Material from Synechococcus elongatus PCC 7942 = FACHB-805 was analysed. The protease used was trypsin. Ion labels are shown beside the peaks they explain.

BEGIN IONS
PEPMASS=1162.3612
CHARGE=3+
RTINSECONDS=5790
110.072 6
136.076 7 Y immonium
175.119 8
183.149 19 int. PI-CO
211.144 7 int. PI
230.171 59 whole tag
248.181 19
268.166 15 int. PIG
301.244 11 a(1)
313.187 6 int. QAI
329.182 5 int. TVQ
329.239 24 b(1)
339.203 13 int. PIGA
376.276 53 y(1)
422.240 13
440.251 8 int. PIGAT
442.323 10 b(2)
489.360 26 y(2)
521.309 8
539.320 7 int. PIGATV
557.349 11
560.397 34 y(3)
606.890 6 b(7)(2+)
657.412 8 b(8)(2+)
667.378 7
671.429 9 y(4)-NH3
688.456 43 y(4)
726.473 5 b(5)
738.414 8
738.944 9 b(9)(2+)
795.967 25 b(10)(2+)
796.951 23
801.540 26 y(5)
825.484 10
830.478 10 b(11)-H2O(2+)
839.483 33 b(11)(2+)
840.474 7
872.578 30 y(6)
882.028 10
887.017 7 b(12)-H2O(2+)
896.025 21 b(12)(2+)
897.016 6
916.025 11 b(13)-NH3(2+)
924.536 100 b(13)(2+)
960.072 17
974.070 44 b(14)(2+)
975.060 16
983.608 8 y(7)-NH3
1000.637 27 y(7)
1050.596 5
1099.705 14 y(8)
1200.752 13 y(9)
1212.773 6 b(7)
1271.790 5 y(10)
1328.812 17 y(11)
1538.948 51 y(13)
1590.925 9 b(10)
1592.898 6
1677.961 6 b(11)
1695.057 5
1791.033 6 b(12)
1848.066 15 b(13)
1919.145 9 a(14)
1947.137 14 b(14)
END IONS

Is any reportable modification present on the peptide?
Yes, the following: a TMT 6/10/11-plex tag on the N-terminus, a TMT 6/10/11-plex tag on K6 and a TMT 6/10/11-plex tag on K27.

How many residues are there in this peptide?
It has 27 residues.

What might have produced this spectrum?
(+229.16)-VLNGLK(+229.16)ETYNSLGVPIGATVQAIQAIK(+229.16) [0.99]

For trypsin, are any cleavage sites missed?
The peptide has 1, after K6.

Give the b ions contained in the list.
b1, b2, b5, b7, b8, b9, b10, b11, b12, b13 and b14.